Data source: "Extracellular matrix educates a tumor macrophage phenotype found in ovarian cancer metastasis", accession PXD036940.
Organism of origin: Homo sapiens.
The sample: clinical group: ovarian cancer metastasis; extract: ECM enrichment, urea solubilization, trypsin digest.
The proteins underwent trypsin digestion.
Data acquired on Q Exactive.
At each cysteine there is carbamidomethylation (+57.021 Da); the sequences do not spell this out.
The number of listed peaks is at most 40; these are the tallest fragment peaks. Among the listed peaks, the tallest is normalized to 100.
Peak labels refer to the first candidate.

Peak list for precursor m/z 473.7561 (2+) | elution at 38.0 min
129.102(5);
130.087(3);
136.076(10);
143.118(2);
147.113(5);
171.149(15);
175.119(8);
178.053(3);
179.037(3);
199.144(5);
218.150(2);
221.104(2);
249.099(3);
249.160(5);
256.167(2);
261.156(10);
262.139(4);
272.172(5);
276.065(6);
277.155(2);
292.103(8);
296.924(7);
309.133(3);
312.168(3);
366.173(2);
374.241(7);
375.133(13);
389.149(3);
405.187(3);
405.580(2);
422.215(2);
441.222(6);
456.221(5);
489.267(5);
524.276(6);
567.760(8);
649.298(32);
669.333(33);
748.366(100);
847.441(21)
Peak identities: y1-H2O at 129.102, y1-NH3 at 130.087, y1 at 147.113, a2 at 171.149, b2 at 199.144, y2 at 261.156, internal-CD at 276.065, y6-NH3^2 at 366.173, y3 at 374.241, internal-VCD at 375.133, internal-CDI at 389.149, y4 at 489.267, y5 at 649.298, y6 at 748.366, y7 at 847.441
Hits:
- VVVCDINK, very high
Modifications: only the fixed ones | Chemical formula: C40H71N11O13S | Calculated mass: 945.4954 Da | Mass error: +2.4 ppm | Intensity explained: 63% | Bond coverage: 7 of 7 | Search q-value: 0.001 | From protein: 2-methoxy-6-polyprenyl-1,4-benzoquinol methylase, mitochondrial (COQ5, Q5HYK3) | Precursor neutral mass: 945.498 Da | Residues the ladder does not order: none